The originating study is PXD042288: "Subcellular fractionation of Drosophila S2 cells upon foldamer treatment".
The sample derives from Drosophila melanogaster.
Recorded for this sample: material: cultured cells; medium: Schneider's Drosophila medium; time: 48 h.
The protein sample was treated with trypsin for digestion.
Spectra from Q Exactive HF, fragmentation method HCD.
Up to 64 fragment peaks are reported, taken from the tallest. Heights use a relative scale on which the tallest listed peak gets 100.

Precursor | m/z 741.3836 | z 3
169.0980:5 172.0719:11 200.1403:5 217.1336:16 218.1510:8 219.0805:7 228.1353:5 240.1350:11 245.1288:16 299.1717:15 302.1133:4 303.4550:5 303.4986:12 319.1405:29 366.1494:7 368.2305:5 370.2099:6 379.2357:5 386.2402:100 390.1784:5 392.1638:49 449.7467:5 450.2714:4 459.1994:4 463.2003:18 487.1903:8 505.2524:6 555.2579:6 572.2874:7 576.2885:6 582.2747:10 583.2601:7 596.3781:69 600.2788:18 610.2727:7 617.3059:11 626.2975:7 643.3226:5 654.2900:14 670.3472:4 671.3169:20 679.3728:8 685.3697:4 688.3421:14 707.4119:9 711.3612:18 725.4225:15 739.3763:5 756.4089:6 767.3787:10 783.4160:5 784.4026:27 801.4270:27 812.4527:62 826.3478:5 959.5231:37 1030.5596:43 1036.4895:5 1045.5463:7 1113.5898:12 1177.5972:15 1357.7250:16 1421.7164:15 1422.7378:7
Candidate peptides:
1. NGFANLALPFM[Oxidation]AFSEPLPAAK (99%)
Modifications: oxidation on M11
Elemental formula: C104H156N24O28S
Monoisotopic mass: 2221.1242 Da
Matched intensity: 85%
Bonds covered: 14 of 20
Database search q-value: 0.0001
Taxon: Drosophila melanogaster
Measured neutral mass: 2221.129 Da
What each peak is:
169.0980 5 internal-PA
172.0719 11 b2
200.1403 5 y2-H2O
217.1336 16 internal-PF-CO
218.1510 8 y2
219.0805 7 internal-M[Oxidation]A
228.1353 5 internal-NL
240.1350 11 internal-PAA
245.1288 16 internal-PF
299.1717 15 internal-ANL
302.1133 4 b3-NH3
303.4550 5 unassigned
303.4986 12 unassigned
319.1405 29 b3
366.1494 7 internal-FM[Oxidation]A
368.2305 5 y4-H2O
370.2099 6 internal-ANLA
379.2357 5 internal-PLPA
386.2402 100 y4
390.1784 5 b4
392.1638 49 internal-PFM[Oxidation]
449.7467 5 unassigned
450.2714 4 internal-PLPAA
459.1994 4 unassigned
463.2003 18 internal-PFM[Oxidation]A
487.1903 8 b5-NH3
505.2524 6 internal-LPFM[Oxidation]
555.2579 6 unassigned
572.2874 7 unassigned
576.2885 6 unassigned
582.2747 10 unassigned
583.2601 7 unassigned
596.3781 69 y6
600.2788 18 b6-NH3
610.2727 7 internal-PFM[Oxidation]AF
617.3059 11 b6
626.2975 7 unassigned
643.3226 5 unassigned
654.2900 14 unassigned
670.3472 4 unassigned
671.3169 20 b7-NH3
679.3728 8 unassigned
685.3697 4 unassigned
688.3421 14 b7
707.4119 9 y7-H2O
711.3612 18 y13^2+
725.4225 15 y7
739.3763 5 unassigned
756.4089 6 unassigned
767.3787 10 unassigned
783.4160 5 b8-H2O
784.4026 27 b8-NH3
801.4270 27 b8
812.4527 62 y8
826.3478 5 unassigned
959.5231 37 y9
1030.5596 43 y10
1036.4895 5 unassigned
1045.5463 7 b10
1113.5898 12 y11-CH4SO
1177.5972 15 y11
1357.7250 16 y13-CH4SO
1421.7164 15 y13
1422.7378 7 unassigned